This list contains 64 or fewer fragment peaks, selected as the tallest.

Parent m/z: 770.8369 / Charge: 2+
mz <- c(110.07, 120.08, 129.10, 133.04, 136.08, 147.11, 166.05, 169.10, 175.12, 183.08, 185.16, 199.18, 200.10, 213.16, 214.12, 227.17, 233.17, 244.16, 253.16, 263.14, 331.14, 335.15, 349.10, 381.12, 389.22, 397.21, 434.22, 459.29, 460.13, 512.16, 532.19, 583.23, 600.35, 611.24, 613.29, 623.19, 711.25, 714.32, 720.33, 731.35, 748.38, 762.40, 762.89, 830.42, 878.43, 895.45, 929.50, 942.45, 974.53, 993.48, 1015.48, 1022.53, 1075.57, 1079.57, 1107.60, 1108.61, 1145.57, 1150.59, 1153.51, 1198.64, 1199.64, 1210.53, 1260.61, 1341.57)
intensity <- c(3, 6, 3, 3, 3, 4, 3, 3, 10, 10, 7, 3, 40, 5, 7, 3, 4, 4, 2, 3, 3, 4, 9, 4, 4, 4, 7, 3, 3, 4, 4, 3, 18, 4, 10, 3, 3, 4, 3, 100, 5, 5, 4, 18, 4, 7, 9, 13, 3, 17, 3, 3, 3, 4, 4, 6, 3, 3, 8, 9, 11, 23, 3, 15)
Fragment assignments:
immonium C(cam) 133.04
immonium Y 136.08
int PA 169.10
y1 175.12
b2-NH3 183.08
b2 200.10
int YV 263.14
b3 331.14
y2 335.15
int MGC(cam) 349.10
int GC(cam)Y 381.12
y3 434.22
int MGC(cam)Y 512.16
b6 711.25
y6-NH3 714.32
y6 731.35
y7 830.42
y8 993.48
y9 1153.51
y10 1210.53
y11 1341.57
ID: AQMGC(cam)YVPAEVC(cam)R (almost certain)
Formula: C63H101N19O20S3; Error: -2.6 ppm; Explained intensity: 58%; Cleavages seen: 9 of 12; Organism: Homo sapiens; Observed mass: 1539.659 Da

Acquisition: Organism of origin: Homo sapiens. Conditions of this sample: strain: K562; treatment: none (nuclear proteome); extract: nuclear extract, FASP digest; method: label-free, SAX fractionation; fraction: SAX pH 11. Fragmentation: HCD.